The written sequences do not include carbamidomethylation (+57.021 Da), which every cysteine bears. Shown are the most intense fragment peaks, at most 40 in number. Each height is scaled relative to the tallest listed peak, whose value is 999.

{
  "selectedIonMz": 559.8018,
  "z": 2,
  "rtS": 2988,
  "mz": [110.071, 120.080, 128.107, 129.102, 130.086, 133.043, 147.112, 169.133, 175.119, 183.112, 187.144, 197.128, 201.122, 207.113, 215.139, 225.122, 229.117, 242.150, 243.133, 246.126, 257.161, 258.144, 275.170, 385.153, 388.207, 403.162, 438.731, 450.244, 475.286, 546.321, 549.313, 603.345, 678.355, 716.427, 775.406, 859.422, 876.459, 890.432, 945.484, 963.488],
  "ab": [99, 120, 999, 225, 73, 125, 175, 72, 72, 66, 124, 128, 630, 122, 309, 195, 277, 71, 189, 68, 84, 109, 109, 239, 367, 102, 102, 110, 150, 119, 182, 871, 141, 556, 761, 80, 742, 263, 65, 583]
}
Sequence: (+42.01)-LSCLGASLQK, very likely
Modifications: acetylation on the N-terminus
Chemical formula: C47H83N13O16S
Monoisotopic mass: 1117.5801 Da
Mass error: +8.0 ppm
Intensity explained: 70%
From protein: Mucin-5B (MUC5B, Q9HC84)
Taxon: Homo sapiens
Measured neutral mass: 1117.589 Da
Labelled peaks: 147.112 is y1, 275.170 is y2, 475.286 is y4, 546.321 is y5, 603.345 is y6, 716.427 is y7, 876.459 is y8, 438.731 is y8²⁺, 963.488 is y9, 243.133 is b2, 403.162 is b3, 129.102 is y1-H2O, 130.086 is y1-NH3, 257.161 is y2-H2O, 258.144 is y2-NH3, 945.484 is y9-H2O, 225.122 is b2-H2O, 385.153 is b3-H2O, 128.107 is a1, 215.139 is a2, 183.112 is internal SL-H2O, 201.122 is internal SL, 242.150 is internal LQ, 133.043 is Imm-C(cam)

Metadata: The biological source of the sample is Homo sapiens. Protease for the digest: trypsin. Fragmentation was done with HCD.